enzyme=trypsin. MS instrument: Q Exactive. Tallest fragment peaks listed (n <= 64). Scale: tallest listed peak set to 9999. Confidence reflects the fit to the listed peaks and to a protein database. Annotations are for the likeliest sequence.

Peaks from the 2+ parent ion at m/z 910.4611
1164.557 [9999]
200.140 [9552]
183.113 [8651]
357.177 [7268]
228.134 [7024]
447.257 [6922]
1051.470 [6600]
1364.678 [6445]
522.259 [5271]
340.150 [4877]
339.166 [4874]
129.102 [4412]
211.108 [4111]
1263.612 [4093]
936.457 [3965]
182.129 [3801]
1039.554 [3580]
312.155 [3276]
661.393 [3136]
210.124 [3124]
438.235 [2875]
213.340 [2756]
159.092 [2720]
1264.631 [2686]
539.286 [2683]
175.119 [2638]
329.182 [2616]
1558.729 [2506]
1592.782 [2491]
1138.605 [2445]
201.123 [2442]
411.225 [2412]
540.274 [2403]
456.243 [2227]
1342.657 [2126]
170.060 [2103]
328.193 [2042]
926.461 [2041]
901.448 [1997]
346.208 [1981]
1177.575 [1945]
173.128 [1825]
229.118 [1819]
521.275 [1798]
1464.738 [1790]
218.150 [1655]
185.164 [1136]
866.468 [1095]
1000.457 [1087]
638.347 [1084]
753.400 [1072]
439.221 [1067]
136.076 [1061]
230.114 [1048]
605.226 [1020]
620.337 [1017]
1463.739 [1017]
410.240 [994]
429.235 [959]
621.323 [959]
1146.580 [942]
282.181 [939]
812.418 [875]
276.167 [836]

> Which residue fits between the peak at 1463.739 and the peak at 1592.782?
The two peaks differ by 129.043; this matches glutamate (E), residue mass 129.043.

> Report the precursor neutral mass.
1818.908 Da, calculated as (m/z − 1.00728) × 2.

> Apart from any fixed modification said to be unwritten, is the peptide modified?
Modified: yes (carbamidomethylation on C9).

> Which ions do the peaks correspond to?
y1-H2O = 129.102 | a2 = 200.140 | y2-NH3 = 201.123 | b2-H2O = 210.124 | b2-NH3 = 211.108 | y2 = 218.150 | b2 = 228.134 | internal VE = 229.118 | internal TQ = 230.114 | a3 = 329.182 | b3-H2O = 339.166 | b3-NH3 = 340.150 | y3 = 346.208 | b3 = 357.177 | internal VEVT = 429.235 | b4-H2O = 438.235 | b4-NH3 = 439.221 | y4 = 447.257 | b4 = 456.243 | b5-H2O = 539.286 | b5-NH3 = 540.274 | b6-H2O = 638.347 | y6 = 661.393 | b8-H2O = 866.468 | parent-H2O^2 = 901.448 | y8 = 936.457 | y9 = 1051.470 | y10 = 1164.557 | y11 = 1263.612 | y12 = 1364.678 | y13 = 1463.739 | y13 isotope = 1464.738 | y14 = 1592.782

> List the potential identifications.
QVEVTVLDC(cam)DTITQAK 99%